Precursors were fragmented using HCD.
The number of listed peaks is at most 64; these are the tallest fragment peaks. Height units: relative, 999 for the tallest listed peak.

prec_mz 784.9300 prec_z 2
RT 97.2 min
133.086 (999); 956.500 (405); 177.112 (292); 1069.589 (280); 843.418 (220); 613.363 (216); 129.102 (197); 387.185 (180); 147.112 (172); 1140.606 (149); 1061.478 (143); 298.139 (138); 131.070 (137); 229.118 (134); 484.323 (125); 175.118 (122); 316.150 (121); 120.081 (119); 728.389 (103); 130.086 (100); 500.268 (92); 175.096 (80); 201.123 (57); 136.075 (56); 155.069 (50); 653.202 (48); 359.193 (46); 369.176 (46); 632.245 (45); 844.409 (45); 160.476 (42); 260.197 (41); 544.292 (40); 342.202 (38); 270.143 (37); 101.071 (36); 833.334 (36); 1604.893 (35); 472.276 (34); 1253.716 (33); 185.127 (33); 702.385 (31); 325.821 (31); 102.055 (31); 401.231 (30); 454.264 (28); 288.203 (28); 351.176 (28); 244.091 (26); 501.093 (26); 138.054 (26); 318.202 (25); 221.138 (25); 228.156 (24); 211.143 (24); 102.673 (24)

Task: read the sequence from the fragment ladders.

Precursor m/z 784.9300 at 2+ works out to 1567.845 Da neutral mass.

Series: y; read from: C-terminus; start: water plus a proton (19.018):
y1 175.118: +156.100 = R
y2 288.203: +113.085 = L/I
y4 484.323: +196.120 = a gap consistent with P + V
y6 728.389: +244.066 = a gap consistent with D + E
y7 843.418: +115.029 = D
y9 1069.589: +226.171 = a mass that would fit L/I + L/I
y10 1140.606: +71.017 = A
Whole peptide (MH+) minus the last y ion: 428.25 = an unresolved gap

Reading from the N-terminal end, the b series starts at a proton (1.007):
b2 229.118: +228.111 = a gap consistent with D + L/I, or E + V, or M + P
b3 316.150: +87.032 = S
b5 500.268: +184.118 = a gap consistent with A + L/I
b6 613.363: +113.095 = L/I
b 956.500: +343.137 = an unresolved gap

Between the cleavages of b 316.150 and y 1140.606, by the precursor mass: 113.10 = L/I
Between the cleavages of b 613.363 and y 843.418, by the precursor mass: 113.08 = L/I
Between the cleavages of b 956.500 and y 728.389, by the precursor mass: 115.03 = D
Between the cleavages of b 956.500 and y 484.323, by the precursor mass: 129.04 = E

Reading, N- to C-terminus: (228.111 Da)SLALLDDE(196.120 Da)LR (unresolved stretches are given as masses). Leu and Ile weigh the same, so both are written L.

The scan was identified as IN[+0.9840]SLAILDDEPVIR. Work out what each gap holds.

The gap of 228.111 is IN[+0.9840], calculated 228.111.
The gap of 196.120 is PV, calculated 196.121.
The whole peptide comes to 1567.846 Da, against 1567.845 measured.

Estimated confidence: 99%
Annotation: imm. E = 102.055; y1 = 175.118; a2 = 201.123; b2 = 229.118; y2 = 288.203; b3-H2O = 298.139; b3 = 316.150; internal-ILD = 342.202; internal-N[+0.9840]SLA = 387.185; a5 = 472.276; y4 = 484.323; b5 = 500.268; b6 = 613.363; y6 = 728.389; y7 = 843.418; b9 = 956.500; y9 = 1069.589; y10 = 1140.606; y11 = 1253.716